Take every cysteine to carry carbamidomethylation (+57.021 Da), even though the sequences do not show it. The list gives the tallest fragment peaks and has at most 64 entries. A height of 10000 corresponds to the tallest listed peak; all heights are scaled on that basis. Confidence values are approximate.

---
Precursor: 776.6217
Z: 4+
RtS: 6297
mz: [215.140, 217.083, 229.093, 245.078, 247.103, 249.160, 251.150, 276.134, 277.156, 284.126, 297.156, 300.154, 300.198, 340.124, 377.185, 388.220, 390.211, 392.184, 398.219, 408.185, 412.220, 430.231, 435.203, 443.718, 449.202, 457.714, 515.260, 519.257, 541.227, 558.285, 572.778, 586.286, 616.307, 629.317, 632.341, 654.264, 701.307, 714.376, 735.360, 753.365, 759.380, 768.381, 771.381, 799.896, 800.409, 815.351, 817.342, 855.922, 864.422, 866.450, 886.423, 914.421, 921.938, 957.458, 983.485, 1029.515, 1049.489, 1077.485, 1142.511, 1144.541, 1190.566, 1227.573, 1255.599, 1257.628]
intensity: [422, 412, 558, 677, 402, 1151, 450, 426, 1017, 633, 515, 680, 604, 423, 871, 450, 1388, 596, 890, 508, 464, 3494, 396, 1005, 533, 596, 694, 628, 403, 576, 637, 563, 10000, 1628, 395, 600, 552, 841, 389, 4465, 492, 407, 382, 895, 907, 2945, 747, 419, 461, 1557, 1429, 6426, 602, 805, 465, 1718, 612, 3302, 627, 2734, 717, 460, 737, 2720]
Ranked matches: {"FLHGMDNVYLADEGNGIIDYLHPEGTGR": "confident, 99%"}
Modified residues: none | Molecular formula: C137H203N37O44S | Calculated mass: 3102.4505 Da | Precursor error: +2.3 ppm | Share of listed intensity explained: 78% | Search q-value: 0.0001 | Observed mass: 3102.458 Da | Residues the ladder does not order: F1-H3, G4-M5, G14-N15, G16-I17, G25-R28
Matched peaks: 390.21 = y4; 519.26 = y5 +E; 616.31 = y6 +P; 753.37 = y7 +H; 377.19 = y7++; 866.45 = y8 +L; 1029.52 = y9 +Y; 515.26 = y9++; 1144.54 = y10 +D; 572.78 = y10++; 1257.63 = y11 +I; 629.32 = y11++; 714.38 = y13++ +GI; 799.90 = y15++ +GN; 864.42 = y16++ +E; 921.94 = y17++ +D; 957.46 = y18++ +A; 398.22 = b3 +FLH; 586.29 = b5 +GM; 701.31 = b6 +D; 815.35 = b7 +N; 914.42 = b8 +V; 457.71 = b8++; 1077.49 = b9 +Y; 1190.57 = b10 +L; 735.36 = y7-H2O; 449.20 = b8-NH3++; 558.29 = a5; 886.42 = a8; 1049.49 = a9; 217.08 = int DE-CO; 229.09 = int GNG; 245.08 = int DE; 249.16 = int YL-CO; 251.15 = int LH; 277.16 = int YL; 284.13 = int PEG; 300.15 = int LAD; 392.18 = int IDY

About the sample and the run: Material from Bombyx mori was analysed. Experimental condition: material: whole animal; time: egg, freshly laid (white); stage: egg. Protein digestion was performed with trypsin. Spectra were recorded on Orbitrap Exploris 480 using HCD fragmentation.